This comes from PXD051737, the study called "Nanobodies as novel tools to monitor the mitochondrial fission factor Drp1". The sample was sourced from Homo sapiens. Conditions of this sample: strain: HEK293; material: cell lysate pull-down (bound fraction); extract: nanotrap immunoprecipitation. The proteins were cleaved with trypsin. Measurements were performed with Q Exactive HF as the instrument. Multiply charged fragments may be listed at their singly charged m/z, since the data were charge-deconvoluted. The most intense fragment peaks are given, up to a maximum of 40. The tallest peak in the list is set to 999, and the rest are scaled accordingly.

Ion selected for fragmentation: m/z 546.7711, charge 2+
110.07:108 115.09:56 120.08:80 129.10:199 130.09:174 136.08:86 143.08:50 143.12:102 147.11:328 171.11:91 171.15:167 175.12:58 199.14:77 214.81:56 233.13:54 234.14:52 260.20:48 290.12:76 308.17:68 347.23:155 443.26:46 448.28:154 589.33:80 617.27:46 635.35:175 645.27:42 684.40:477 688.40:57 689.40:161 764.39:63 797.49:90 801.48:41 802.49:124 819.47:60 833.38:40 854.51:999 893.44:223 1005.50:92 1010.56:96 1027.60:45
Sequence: SC[Trioxidation]GLHVTSIK (fairly confident, 90%)
Chemical formula: C44H77N13O17S
Calculated monoisotopic mass: 1091.5281 Da
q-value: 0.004
Protein: CTP synthase 1 (CTPS1, P17812)
Precursor neutral mass: 1091.528 Da
Residues whose order the peaks leave open: H5-V6
Fragment annotation: 110.07 imm(H), 129.10 y1-H2O, 130.09 y1-NH3, 143.12 internal GL-CO, 147.11 y1, 171.11 internal GL, 260.20 y2, 308.17 internal GLH, 347.23 y3, 448.28 y4, 617.27 a6, 645.27 b6, 684.40 y6, 797.49 y7, 854.51 y8, 1005.50 y9